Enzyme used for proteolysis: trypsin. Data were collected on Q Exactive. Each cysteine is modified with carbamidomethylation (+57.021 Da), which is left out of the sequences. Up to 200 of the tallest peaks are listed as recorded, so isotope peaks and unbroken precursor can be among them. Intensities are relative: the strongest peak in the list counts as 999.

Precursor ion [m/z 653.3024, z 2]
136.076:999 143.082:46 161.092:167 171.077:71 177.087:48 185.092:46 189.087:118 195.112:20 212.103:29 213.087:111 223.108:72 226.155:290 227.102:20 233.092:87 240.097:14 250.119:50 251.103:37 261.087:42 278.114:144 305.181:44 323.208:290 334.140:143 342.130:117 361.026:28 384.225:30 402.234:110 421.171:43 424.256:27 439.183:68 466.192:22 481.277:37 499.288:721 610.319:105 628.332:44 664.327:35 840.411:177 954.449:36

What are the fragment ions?
177.087 (y2 +TG), 305.181 (y3 +K), 402.234 (y4 +P), 499.288 (y5 +P), 628.332 (y6 +E), 840.411 (y8 +PD), 954.449 (y9 +N), 189.087 (b2 +TS), 466.192 (b4 +YN), 384.225 (y4-18), 481.277 (y5-18), 610.319 (y6-18), 171.077 (b2-18), 334.140 (b3-18), 161.092 (a2), 185.092 (int(PD-28)), 195.112 (int(PP)), 212.103 (int(NP)), 213.087 (int(PD)), 223.108 (int(SY-28)), 226.155 (int(PK)), 227.102 (int(EP)), 233.092 (int(SY-18)), 250.119 (int(YN-28)), 251.103 (int(SY)), 278.114 (int(YN)), 323.208 (int(PPK)), 342.130 (int(PDE)), 424.256 (int(PPKT)), 439.183 (int(PDEP)), 664.327 (int(PDEPPK)), 136.076 (imm(Y))

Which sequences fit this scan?
TSYNPDEPPKTG
Match confidence: 99%
Close rivals: none in contention

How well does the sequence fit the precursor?
Since the calculated m/z is 653.3015, the error works out to +1.4 ppm.

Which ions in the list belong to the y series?
y2, y3, y4, y5, y6, y8 and y9.

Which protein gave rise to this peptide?
Fibrinogen gamma chain (FGG, F6W2Y1), residues 92 to 103.